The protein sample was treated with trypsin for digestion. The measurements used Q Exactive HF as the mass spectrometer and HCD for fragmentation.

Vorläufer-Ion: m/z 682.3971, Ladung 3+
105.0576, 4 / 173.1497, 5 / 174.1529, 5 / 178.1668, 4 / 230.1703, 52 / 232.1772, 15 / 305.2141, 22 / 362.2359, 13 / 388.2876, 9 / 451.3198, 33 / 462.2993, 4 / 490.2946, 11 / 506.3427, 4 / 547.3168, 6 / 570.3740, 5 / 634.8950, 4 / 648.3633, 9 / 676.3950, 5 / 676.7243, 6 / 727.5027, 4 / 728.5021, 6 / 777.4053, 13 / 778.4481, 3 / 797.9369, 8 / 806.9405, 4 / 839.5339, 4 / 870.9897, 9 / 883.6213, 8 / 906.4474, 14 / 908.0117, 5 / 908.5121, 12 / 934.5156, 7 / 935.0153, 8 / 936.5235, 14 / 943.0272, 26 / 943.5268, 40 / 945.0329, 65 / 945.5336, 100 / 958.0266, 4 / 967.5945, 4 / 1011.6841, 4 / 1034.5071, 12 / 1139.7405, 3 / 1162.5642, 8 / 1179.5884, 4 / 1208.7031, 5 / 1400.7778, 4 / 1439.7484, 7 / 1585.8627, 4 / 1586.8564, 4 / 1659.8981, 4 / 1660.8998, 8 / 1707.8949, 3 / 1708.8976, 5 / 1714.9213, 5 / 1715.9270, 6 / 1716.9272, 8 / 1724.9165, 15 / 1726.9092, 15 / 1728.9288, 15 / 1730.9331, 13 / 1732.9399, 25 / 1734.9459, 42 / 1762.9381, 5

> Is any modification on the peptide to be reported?
Yes. Modification list: a TMTpro tag on the N-terminus, a TMTpro tag on K9 and a TMTpro tag on K10.

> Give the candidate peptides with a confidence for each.
(tmtpro)-GQGTEEQQK(tmtpro)K(tmtpro)
Posterior probability: 99%

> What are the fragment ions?
305.21  tag ion
362.24  b1
451.32  y1
462.30  a2
490.29  b2
506.34  y3++
547.32  b3
570.37  y4++
634.90  y5++
648.36  b4
676.40  precursor-H2O+++
676.72  precursor-NH3+++
777.41  b5
778.45  y8++
797.94  b9++
883.62  y2
906.45  b6
1011.68  y3
1034.51  b7
1139.74  y4
1162.56  b8

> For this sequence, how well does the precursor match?
The deviation from the calculated m/z of 682.3984 is -1.9 ppm.